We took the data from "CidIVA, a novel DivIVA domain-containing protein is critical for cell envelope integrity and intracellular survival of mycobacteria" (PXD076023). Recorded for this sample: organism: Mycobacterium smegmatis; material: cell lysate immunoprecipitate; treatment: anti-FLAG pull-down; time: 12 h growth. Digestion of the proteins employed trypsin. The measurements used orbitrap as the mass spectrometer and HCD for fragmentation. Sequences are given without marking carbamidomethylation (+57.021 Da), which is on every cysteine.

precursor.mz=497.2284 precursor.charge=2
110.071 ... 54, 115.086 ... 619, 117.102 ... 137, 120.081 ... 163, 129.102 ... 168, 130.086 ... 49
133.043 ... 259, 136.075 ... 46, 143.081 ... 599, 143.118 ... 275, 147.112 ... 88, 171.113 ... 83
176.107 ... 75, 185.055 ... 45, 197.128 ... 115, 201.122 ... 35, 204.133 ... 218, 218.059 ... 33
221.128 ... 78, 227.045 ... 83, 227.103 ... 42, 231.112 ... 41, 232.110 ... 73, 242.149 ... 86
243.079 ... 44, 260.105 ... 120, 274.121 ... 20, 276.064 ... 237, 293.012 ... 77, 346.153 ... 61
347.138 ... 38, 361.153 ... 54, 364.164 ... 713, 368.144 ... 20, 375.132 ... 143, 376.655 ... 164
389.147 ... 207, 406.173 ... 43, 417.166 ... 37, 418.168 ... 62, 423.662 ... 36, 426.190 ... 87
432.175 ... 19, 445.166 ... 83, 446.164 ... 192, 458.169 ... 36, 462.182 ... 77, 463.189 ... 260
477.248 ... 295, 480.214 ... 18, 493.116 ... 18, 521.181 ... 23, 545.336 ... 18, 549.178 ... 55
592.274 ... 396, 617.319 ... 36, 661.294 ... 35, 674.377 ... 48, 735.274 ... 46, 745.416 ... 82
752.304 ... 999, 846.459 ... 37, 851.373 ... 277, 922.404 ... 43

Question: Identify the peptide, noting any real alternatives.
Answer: AAVCDICGK
Confidence: firm

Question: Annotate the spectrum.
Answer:
  752.304 y6
  364.164 y3
  115.086 a2
  143.081 b2
  592.274 y5
  477.248 y4
  851.373 y7
  143.118 int. AV-CO
  133.043 immonium C(cam)
  276.064 int. CD
  204.133 y2
  389.147 int. CDI
  129.102 y1-H2O
  376.655 y6²⁺
  375.132 int. VCD
  260.105 int. VC
  147.112 y1
  426.190 y7²⁺
  242.149 b3
  171.113 int. AV
  232.110 int. VC-CO
  346.153 y3-H2O
  549.178 int. CDIC
  130.086 y1-NH3
  735.274 y6-NH3
  922.404 y8
  347.138 y3-NH3
  218.059 int. CG
  274.121 int. IC
  368.144 y6-NH3²⁺

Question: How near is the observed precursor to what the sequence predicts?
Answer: Theory gives m/z 497.2282; the error is then +0.3 ppm.

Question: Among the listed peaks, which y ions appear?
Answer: y1, y2, y3, y4, y5, y6, y7 and y8.

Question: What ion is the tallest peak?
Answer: The peak at m/z 752.304 is y6: the last 6 residues (CDICGK), charge 1+.